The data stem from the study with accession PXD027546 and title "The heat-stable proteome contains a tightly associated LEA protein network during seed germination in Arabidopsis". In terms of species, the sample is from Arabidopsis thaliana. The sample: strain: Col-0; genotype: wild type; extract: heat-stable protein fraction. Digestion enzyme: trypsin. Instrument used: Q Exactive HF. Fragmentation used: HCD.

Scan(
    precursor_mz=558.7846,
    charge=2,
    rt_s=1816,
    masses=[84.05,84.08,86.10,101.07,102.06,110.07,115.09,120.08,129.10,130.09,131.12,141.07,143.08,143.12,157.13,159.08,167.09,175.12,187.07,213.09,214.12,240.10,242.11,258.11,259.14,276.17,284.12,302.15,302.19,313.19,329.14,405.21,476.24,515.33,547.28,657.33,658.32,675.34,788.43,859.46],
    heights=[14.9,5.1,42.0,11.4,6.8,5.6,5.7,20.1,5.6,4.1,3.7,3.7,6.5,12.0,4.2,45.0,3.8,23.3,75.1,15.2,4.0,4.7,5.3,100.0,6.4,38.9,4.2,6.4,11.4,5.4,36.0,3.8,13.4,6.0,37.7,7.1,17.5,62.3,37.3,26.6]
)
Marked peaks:
175.12  y1
276.17  y2
405.21  y3
476.24  y4
547.28  y5
675.34  y6
788.43  y7
859.46  y8
187.07  b2
258.11  b3
329.14  b4
259.14  y2-NH3
657.33  y6-H2O
658.32  y6-NH3
240.10  b3-H2O
159.08  a2
115.09  internal AA-CO
143.08  internal AA
214.12  internal AAA
313.19  internal AIQ
84.05  Imm-E-H2O
86.10  Imm-L/I
101.07  Imm-Q
102.06  Imm-E
Peptide call: DAAAIQAAETR (0.99)
Modified residues: none
Mass error: -2.2 ppm
Intensity explained: 84%
Bond coverage: 9 of 10
Measured neutral mass: 1115.555 Da
Residues whose order the peaks leave open: D1-A2